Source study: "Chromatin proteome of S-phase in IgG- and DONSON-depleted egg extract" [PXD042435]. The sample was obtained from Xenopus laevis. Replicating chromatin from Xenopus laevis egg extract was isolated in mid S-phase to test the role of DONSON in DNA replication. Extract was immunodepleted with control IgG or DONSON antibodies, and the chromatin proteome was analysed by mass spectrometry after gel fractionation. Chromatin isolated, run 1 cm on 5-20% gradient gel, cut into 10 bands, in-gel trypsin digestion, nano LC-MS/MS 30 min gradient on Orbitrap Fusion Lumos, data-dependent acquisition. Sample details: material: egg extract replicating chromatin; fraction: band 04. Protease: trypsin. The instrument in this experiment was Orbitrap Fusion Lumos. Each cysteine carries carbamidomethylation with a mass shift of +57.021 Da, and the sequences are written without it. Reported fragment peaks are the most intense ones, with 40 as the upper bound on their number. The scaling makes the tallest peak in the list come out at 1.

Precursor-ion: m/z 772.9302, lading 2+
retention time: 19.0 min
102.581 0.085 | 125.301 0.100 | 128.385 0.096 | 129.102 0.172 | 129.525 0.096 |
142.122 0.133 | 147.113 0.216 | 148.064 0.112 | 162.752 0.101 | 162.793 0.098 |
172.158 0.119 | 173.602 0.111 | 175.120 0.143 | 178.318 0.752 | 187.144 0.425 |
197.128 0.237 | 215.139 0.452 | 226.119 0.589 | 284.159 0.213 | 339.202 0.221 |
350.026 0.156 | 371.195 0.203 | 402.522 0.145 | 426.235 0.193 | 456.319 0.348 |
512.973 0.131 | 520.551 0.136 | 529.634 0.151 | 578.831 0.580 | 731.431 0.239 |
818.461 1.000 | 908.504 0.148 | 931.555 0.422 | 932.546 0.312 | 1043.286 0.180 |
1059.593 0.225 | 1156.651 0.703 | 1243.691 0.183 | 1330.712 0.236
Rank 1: LTSSPQISSTSPVIK - 65%; else LTSSPQISSTSPVLK - 35%
Peaks accounted for for the leading candidate: 129.10 [y1-H2O], 147.11 [y1], 187.14 [a2], 197.13 [b2-H2O], 215.14 [b2], 226.12 [int PQ], 284.16 [b3-H2O], 339.20 [int PQI], 371.20 [b4-H2O], 426.24 [int SPQI], 456.32 [y4], 578.83 [y11 2+], 731.43 [y7], 818.46 [y8], 931.56 [y9], 1059.59 [y10], 1156.65 [y11], 1243.69 [y12], 1330.71 [y13]